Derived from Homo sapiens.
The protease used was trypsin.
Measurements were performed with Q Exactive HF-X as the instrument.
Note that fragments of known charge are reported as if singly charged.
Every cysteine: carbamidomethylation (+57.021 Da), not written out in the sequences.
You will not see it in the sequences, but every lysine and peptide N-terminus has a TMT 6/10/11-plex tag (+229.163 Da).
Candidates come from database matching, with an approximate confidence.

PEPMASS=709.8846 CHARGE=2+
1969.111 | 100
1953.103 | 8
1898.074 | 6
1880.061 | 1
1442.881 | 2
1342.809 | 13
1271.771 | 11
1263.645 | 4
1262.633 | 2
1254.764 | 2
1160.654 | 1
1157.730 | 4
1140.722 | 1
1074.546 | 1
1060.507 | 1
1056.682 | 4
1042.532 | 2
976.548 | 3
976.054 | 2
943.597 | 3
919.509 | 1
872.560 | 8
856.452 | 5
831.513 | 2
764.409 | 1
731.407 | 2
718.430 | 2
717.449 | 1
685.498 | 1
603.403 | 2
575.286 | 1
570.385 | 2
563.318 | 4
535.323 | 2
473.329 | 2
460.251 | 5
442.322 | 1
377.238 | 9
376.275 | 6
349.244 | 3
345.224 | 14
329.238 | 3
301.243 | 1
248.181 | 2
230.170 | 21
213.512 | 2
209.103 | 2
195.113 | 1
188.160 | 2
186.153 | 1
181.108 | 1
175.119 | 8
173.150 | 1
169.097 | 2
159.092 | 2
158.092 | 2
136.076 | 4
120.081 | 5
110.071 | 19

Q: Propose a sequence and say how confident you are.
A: FWPAIDDGLR
Estimated confidence: 99%

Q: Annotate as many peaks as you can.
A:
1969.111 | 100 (unknown)
1953.103 | 8 (unknown)
1898.074 | 6 (unknown)
1880.061 | 1 (unknown)
1442.881 | 2 (unknown)
1342.809 | 13 (unknown)
1271.771 | 11 (unknown)
1263.645 | 4 (unknown)
1262.633 | 2 (unknown)
1254.764 | 2 (unknown)
1160.654 | 1 (unknown)
1157.730 | 4 (unknown)
1140.722 | 1 (unknown)
1074.546 | 1 (b7)
1060.507 | 1 (unknown)
1056.682 | 4 (unknown)
1042.532 | 2 (y9)
976.548 | 3 (unknown)
976.054 | 2 (unknown)
943.597 | 3 (unknown)
919.509 | 1 (unknown)
872.560 | 8 (unknown)
856.452 | 5 (y8)
831.513 | 2 (unknown)
764.409 | 1 (unknown)
731.407 | 2 (b4)
718.430 | 2 (unknown)
717.449 | 1 (unknown)
685.498 | 1 (unknown)
603.403 | 2 (unknown)
575.286 | 1 (unknown)
570.385 | 2 (unknown)
563.318 | 4 (b2)
535.323 | 2 (a2)
473.329 | 2 (unknown)
460.251 | 5 (y4)
442.322 | 1 (unknown)
377.238 | 9 (b1)
376.275 | 6 (unknown)
349.244 | 3 (a1)
345.224 | 14 (y3)
329.238 | 3 (unknown)
301.243 | 1 (unknown)
248.181 | 2 (unknown)
230.170 | 21 (cleaved tag)
213.512 | 2 (unknown)
209.103 | 2 (unknown)
195.113 | 1 (unknown)
188.160 | 2 (unknown)
186.153 | 1 (unknown)
181.108 | 1 (unknown)
175.119 | 8 (y1)
173.150 | 1 (unknown)
169.097 | 2 (unknown)
159.092 | 2 (immonium W)
158.092 | 2 (y1-NH3)
136.076 | 4 (unknown)
120.081 | 5 (immonium F)
110.071 | 19 (unknown)

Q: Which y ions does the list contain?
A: y1, y3, y4, y8 and y9.

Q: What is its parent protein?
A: 5'-3' exonuclease PLD3 (PLD3, Q8IV08), residues 341 to 350.